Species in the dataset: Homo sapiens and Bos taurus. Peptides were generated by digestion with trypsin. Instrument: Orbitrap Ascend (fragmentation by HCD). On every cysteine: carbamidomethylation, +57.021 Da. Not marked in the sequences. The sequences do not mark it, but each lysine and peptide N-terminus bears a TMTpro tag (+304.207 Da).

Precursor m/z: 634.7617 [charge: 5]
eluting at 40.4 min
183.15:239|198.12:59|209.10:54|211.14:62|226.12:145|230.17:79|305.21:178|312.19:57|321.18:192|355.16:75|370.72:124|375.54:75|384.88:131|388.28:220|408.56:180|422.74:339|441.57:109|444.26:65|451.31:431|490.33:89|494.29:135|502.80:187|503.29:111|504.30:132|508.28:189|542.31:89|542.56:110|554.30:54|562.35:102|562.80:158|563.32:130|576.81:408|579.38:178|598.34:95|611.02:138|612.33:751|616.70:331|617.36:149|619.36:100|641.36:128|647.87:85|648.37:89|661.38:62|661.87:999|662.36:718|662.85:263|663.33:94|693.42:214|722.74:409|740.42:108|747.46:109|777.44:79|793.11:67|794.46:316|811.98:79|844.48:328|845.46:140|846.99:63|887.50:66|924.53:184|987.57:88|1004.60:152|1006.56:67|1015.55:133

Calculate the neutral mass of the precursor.
Applying (m/z − 1.00728) × 5 yields 3168.772 Da.

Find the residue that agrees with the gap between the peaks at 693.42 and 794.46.
Difference 101.04, in line with threonine (T) (residue mass 101.05).

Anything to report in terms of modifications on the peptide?
None.

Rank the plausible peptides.
* AQHVFQHAVPQEGKPITNQK | secure

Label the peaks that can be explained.
183.15: int(PI-CO), 198.12: int(PQ-CO), 209.10: int(HA), 211.14: int(PI), 226.12: int(PQ), 305.21: tag ion, 312.19: int(PIT), 321.18: b3²⁺, 355.16: int(PQE), 370.72: b4²⁺, 384.88: b7³⁺, 408.56: b8³⁺, 441.57: b9³⁺, 444.26: b5²⁺, 451.31: y1, 490.33: int(GK), 494.29: y6-NH3²⁺, 502.80: y6²⁺, 504.30: b2, 508.28: b6²⁺, 562.35: y2-NH3, 576.81: b7²⁺, 579.38: y2, 612.33: b8²⁺, 616.70: y11³⁺, 641.36: b3, 661.87: b9²⁺, 693.42: y3, 722.74: b14³⁺, 740.42: b4, 747.46: y8²⁺, 777.44: y4-NH3, 794.46: y4, 811.98: y9²⁺, 844.48: int(PQEGK), 887.50: b5, 924.53: y11²⁺, 987.57: y6-NH3, 1004.60: y6, 1015.55: b6